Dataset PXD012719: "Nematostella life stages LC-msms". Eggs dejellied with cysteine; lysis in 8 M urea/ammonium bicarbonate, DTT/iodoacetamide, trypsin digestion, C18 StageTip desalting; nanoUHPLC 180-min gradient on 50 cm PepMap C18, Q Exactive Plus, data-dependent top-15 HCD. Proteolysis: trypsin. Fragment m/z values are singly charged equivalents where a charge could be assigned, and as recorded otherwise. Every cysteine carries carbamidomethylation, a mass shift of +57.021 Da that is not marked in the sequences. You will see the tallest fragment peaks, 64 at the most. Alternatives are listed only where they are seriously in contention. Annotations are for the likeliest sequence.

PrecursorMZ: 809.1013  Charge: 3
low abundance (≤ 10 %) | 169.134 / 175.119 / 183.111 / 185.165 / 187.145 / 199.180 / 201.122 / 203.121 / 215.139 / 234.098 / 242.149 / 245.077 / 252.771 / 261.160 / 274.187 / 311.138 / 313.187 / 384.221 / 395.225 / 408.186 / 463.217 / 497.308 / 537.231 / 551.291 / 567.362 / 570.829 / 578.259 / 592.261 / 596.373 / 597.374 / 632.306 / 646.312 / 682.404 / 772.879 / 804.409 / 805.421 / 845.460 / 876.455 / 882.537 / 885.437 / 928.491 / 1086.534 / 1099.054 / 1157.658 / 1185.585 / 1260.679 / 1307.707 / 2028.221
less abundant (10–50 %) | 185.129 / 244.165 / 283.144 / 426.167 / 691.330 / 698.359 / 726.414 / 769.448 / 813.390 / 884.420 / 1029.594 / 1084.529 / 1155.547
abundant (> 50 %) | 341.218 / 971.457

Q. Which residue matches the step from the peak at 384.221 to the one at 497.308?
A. Here the gap is 113.087, a match for leucine or isoleucine (L/I) with its residue mass of 113.084.

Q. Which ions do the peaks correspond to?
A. 341.22 (y3), 244.17 (y2), 185.13 (b2), 1084.53 (b10), 1029.59 (y9), 769.45 (y7), 1155.55 (b11), 882.54 (y8), 497.31 (b5), 313.19 (internal LAQ), 1157.66 (y10), 384.22 (b4), 570.83 (y10-NH3²⁺), 463.22 (internal FLSD), 596.37 (b6), 682.40 (y6)

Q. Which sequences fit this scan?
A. ALAQLVEDEDALQFLSDIIPPK, secure, 98%

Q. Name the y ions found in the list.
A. y2, y3, y6, y7, y8, y9 and y10.

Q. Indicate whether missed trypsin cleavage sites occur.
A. There are none.

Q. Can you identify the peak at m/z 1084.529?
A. m/z 1084.529: b10, the first 10 residues (ALAQLVEDED), charge 1+.

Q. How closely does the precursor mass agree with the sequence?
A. From the calculated m/z, 809.1002, an error of +1.3 ppm follows.